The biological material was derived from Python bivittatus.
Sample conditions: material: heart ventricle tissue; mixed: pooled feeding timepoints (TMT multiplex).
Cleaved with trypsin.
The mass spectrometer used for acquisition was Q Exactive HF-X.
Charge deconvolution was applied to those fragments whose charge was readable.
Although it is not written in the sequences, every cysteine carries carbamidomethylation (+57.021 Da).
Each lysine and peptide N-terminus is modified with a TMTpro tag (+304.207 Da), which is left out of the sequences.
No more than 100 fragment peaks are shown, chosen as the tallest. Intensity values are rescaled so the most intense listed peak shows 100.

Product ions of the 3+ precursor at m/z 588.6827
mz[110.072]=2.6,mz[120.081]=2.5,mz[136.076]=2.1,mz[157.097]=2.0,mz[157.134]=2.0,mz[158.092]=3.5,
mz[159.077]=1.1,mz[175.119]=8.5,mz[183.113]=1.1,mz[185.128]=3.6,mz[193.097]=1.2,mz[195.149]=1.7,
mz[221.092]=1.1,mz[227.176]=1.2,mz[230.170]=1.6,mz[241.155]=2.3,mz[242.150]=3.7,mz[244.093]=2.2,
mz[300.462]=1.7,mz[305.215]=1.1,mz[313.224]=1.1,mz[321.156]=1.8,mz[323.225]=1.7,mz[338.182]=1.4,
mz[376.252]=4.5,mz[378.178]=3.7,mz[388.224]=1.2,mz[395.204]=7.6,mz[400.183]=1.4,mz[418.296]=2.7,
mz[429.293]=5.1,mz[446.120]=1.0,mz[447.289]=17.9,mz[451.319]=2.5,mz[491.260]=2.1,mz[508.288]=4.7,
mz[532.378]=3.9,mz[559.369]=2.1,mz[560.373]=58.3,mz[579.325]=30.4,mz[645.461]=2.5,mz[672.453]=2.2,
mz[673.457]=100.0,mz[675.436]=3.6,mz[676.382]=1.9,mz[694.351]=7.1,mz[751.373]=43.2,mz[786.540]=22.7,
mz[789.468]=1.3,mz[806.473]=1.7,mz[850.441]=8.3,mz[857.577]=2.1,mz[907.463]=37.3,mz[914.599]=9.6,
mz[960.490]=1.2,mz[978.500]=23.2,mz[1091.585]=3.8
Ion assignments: 175.119 y1 +R, 338.182 y2 +Y, 395.204 y3 +G, 508.288 y4 +L, 579.325 y5 +A, 694.351 y6 +D, 751.373 y7 +G, 850.441 y8 +V, 907.463 y9 +G, 978.500 y10 +A, 1091.585 y11 +L, 376.252 b1 +A, 447.289 b2 +A, 560.373 b3 +L, 673.457 b4 +L, 786.540 b5 +L, 857.577 b6 +A, 914.599 b7 +G, 158.092 y1-NH3, 321.156 y2-NH3, 378.178 y3-NH3, 491.260 y4-NH3, 960.490 y10-H2O, 532.378 a3, 645.461 a4, 157.097 internal-GV, 157.134 internal-AL-CO, 185.128 internal-AL, 193.097 internal-GY-CO, 221.092 internal-GY, 227.176 internal-LL, 242.150 internal-LAG, 244.093 internal-GDA, 136.076 Imm-Y, 305.215 whole tag
Suggested sequence: AALLLAGVGDALGYR
ID confidence: secure
Chemical formula: C74[13C]7H135N19[15N]2O22
Precursor mass error: -0.2 ppm
Explained intensity: 91%
Protein match: Protein ADP-ribosylarginine hydrolase-like protein 1 isoform X1 (ADPRHL1, A0A9F5MPV3)
Organism: Python bivittatus
Neutral mass: 1763.026 Da
Stretches of unproven order: none